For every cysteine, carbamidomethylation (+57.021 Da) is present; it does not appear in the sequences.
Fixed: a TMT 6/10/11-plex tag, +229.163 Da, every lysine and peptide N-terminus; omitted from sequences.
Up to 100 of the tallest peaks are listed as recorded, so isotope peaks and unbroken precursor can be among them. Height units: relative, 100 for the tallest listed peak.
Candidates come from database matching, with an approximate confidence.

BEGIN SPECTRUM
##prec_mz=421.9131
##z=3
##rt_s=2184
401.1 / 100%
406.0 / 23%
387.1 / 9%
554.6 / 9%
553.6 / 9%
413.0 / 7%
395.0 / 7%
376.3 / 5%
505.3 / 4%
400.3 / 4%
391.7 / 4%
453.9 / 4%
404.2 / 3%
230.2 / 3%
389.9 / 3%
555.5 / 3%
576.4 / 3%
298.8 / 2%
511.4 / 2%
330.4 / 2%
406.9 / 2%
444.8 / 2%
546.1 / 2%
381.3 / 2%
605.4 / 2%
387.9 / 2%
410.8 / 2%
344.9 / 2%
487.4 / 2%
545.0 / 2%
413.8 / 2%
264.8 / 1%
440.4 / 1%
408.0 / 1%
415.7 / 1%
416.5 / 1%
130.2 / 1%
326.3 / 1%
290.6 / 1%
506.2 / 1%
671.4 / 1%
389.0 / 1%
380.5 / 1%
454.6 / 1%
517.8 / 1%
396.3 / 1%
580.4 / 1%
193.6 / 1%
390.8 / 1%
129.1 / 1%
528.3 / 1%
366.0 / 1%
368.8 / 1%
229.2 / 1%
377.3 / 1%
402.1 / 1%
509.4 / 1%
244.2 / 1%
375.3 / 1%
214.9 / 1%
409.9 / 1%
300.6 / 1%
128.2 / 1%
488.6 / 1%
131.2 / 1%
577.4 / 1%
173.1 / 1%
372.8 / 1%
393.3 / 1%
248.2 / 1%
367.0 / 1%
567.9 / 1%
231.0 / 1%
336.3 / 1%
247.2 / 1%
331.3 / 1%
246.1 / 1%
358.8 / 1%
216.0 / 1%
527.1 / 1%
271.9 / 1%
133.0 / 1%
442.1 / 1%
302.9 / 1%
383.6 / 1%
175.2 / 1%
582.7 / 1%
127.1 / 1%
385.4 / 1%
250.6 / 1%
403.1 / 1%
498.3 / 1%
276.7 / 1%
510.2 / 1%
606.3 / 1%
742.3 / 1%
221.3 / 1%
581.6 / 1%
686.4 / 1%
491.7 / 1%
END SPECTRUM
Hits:
* RAACAEK - 0.90
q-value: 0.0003; Source protein: Protein PRRC2A (PRRC2A, P48634); Position in protein: 483-489; Protein's organism: Homo sapiens; Measured neutral mass: 1262.717 Da; Order taken from the database: R1-A2, A3-C4
Assigned peaks: 376.3 is y1, 377.3 is y1 isotope, 404.2 is y5++, 505.3 is y2, 506.2 is y2 isotope, 511.4 is b3-NH3, 576.4 is y3, 577.4 is y3 isotope

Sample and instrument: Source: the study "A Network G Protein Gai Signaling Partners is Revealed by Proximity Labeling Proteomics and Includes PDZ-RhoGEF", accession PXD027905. The sample originates from Homo sapiens. The enzyme used for digestion was trypsin. Peptides were fragmented with CID and the spectra were recorded on Orbitrap Fusion. Low-resolution MS/MS; allow 0.5 m/z on fragment masses.